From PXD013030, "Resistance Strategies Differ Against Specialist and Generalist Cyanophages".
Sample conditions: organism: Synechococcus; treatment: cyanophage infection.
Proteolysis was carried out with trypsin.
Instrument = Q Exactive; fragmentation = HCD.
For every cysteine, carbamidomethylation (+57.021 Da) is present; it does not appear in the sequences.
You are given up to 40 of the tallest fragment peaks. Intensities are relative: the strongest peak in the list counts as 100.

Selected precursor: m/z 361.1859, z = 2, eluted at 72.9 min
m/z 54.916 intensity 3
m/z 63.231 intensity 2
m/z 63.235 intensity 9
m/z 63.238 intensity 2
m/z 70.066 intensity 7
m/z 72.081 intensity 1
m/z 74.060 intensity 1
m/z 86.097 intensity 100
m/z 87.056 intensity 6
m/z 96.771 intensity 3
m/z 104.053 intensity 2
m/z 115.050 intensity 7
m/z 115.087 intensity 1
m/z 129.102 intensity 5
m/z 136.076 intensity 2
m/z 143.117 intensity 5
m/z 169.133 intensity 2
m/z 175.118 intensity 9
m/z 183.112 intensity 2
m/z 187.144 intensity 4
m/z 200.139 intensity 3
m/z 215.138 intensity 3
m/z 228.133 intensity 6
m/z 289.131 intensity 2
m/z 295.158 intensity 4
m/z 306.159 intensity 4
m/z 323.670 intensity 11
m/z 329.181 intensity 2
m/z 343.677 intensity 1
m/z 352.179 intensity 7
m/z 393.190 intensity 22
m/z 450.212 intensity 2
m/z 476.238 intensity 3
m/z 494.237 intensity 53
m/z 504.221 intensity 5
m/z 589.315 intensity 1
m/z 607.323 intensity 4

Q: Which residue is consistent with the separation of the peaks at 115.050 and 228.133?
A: Difference 113.083, in line with leucine or isoleucine (L/I) (residue mass 113.084).

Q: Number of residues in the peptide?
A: 7 amino acid residues.

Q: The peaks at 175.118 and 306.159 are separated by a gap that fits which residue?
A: Gap: 131.041 | Match: methionine (M) | Residue mass: 131.040

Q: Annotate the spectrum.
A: 74.060: T immonium | 86.097: L/I immonium | 87.056: a2 | 104.053: M immonium | 115.050: b2 | 175.118: y1 | 187.144: int. LT-CO | 200.139: a3 | 215.138: int. LT | 228.133: b3 | 289.131: y2-NH3 | 295.158: y5-H2O++ | 306.159: y2 | 323.670: y6-H2O++ | 329.181: b4 | 352.179: prec-H2O++ | 393.190: y3 | 494.237: y4 | 589.315: y5-H2O | 607.323: y5

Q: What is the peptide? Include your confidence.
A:
#1 GGLTSMR: 0.98

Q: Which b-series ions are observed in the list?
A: b2, b3 and b4.

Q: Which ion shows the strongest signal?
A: The signal at m/z 86.097 corresponds to L/I immonium, namely the immonium ion of leucine or isoleucine.